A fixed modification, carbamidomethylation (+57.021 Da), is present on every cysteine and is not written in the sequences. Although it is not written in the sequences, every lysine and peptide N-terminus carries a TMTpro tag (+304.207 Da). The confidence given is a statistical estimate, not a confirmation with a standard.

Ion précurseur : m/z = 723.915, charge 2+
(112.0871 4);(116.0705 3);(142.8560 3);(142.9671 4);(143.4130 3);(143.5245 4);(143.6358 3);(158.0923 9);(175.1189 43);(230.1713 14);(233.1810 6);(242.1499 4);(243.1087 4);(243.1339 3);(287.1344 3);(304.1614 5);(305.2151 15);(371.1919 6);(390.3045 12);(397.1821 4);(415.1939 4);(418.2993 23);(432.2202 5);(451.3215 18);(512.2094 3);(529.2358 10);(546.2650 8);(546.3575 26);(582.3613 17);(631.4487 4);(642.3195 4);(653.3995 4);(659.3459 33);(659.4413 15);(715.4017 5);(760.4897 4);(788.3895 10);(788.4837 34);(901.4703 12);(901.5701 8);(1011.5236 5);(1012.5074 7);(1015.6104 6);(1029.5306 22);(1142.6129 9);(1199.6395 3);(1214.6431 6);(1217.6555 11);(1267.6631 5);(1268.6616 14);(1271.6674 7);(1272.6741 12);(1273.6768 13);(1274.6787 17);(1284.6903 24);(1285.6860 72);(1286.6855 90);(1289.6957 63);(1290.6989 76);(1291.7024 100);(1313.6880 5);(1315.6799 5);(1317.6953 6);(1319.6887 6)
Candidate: LQLELNQER
Probability correct: 0.99
Monoisotopic mass: 1445.8163 Da | Bonds covered: 8 of 8 | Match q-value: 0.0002 | From protein: Rho-associated protein kinase 1 (ROCK1, Q13464) | Organism: Homo sapiens | Observed mass: 1445.815 Da
Fragment assignments: 175.1189 is y1, 788.4837 is b4, 659.3459 is y5, 546.3575 is b2, 418.2993 is b1, 1029.5306 is y8, 659.4413 is b3, 305.2151 is intact tag, 901.4703 is y7, 390.3045 is a1, 788.3895 is y6, 529.2358 is y4-NH3, 158.0923 is y1-NH3, 901.5701 is b5, 546.2650 is y4, 1012.5074 is y8-NH3, 1015.6104 is b6, 371.1919 is internal-QLE, 432.2202 is y3, 715.4017 is precursor-NH3++, 1011.5236 is y8-H2O, 304.1614 is y2, 112.0871 is imm. R-NH3, 642.3195 is y5-NH3, 760.4897 is a4, 631.4487 is a3, 415.1939 is y3-NH3, 287.1344 is y2-NH3

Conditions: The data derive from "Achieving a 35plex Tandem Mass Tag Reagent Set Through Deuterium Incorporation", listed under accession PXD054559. The sample material stems from Homo sapiens. The sample: material: cells. Protein cleavage by trypsin. Fragmentation method: HCD.